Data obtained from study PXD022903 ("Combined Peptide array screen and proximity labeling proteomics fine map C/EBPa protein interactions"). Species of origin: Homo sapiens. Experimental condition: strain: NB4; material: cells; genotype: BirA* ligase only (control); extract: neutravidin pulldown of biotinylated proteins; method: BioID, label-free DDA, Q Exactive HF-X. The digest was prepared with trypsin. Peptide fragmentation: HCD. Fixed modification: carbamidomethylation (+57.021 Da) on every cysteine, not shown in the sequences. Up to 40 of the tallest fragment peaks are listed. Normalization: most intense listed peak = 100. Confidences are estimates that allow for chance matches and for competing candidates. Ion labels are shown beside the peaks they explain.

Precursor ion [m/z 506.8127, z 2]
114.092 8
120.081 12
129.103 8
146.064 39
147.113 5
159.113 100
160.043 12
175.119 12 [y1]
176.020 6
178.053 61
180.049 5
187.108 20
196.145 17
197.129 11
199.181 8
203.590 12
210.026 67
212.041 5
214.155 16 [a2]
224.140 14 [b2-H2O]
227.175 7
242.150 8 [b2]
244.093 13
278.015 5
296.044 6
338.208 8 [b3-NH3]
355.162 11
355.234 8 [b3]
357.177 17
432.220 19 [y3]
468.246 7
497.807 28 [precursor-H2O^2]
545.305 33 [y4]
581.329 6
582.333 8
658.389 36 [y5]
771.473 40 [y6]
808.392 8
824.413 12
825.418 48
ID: QLLLIQER (firm, 99%)
Elemental formula: C45H81N13O13; Calculated monoisotopic mass: 1011.6077 Da; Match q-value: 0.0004; Neutral mass: 1011.611 Da; Residues whose order the peaks leave open: Q1-L2, Q6-E7